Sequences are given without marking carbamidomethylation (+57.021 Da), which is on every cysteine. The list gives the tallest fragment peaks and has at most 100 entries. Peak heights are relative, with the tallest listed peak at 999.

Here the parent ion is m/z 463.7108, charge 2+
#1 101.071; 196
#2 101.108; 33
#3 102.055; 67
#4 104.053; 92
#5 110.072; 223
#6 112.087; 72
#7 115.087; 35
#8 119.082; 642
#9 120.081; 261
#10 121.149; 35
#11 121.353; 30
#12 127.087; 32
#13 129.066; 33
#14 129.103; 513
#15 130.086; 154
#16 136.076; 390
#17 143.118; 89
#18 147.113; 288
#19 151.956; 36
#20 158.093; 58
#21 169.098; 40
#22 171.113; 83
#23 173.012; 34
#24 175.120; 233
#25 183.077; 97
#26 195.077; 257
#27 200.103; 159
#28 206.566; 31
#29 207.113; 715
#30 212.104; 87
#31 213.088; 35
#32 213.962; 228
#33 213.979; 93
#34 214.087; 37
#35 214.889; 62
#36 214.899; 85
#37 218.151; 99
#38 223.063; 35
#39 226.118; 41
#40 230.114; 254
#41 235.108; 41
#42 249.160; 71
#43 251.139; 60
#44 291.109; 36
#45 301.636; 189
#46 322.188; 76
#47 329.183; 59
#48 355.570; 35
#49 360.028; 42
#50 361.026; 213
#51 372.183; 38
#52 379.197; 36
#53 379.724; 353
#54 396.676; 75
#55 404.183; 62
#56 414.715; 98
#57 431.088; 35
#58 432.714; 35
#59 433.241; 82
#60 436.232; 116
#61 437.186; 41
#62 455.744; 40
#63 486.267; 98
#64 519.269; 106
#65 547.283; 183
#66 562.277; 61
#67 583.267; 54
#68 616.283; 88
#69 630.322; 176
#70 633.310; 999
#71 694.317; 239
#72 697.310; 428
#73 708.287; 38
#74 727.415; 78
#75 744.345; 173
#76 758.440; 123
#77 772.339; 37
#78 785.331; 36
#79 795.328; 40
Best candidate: TQNM[Oxidation]NFR [99%]
Theoretical neutral mass: 925.4076 Da
Mass error: -0.6 ppm
Matched intensity: 28%
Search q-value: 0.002
Measured neutral mass: 925.407 Da
Stretches of unproven order: T1-Q2
Fragment assignments: imm. Q at 101.071, imm. M at 104.053, imm. R-NH3 at 112.087, imm. F at 120.081, y1-NH3 at 158.093, y1 at 175.120, b2-H2O at 212.104, b2-NH3 at 213.088, b2 at 230.114, y2 at 322.188, y3 at 436.232, y4-CH4SO at 519.269, y4 at 583.267, y5-CH4SO at 633.310, y5 at 697.310

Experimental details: Taxon: Xenopus laevis. The protease used was trypsin. Instrument: Q Exactive HF-X. The software merged each recognised isotope cluster into one peak at charge 1.